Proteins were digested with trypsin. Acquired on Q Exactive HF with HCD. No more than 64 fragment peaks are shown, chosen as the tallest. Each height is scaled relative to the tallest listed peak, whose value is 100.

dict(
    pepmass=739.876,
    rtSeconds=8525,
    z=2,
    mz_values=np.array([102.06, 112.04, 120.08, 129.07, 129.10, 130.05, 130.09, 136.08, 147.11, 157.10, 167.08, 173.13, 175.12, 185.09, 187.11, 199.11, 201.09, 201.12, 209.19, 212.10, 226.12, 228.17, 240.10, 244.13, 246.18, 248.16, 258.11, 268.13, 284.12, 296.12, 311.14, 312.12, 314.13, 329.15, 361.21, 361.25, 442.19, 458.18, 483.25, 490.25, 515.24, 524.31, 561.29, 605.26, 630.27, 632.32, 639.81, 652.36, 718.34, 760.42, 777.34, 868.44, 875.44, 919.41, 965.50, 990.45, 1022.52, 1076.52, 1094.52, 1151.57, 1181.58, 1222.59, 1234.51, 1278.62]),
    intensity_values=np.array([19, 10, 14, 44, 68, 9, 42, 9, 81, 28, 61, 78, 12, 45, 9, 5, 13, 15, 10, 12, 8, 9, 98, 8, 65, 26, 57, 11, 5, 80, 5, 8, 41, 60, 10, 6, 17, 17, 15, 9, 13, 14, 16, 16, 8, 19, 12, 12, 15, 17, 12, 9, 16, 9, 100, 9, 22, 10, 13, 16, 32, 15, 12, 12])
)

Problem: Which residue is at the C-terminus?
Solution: Lysine, symbol K.

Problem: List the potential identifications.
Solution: {"SLPSEPSEQYLTK": "99%"}

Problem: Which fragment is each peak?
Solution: 102.06: immonium E, 129.10: y1-H2O, 130.09: y1-NH3, 136.08: immonium Y, 147.11: y1, 173.13: a2, 201.12: b2, 248.16: y2, 296.12: internal PSE-H2O, 314.13: internal PSE, 361.25: y3, 442.19: internal PSEQ, 483.25: y8²⁺, 524.31: y4, 605.26: internal PSEQY, 639.81: y11²⁺, 652.36: y5, 718.34: internal PSEQYL, 868.44: y7, 965.50: y8, 1076.52: y9-H2O, 1094.52: y9, 1181.58: y10, 1278.62: y11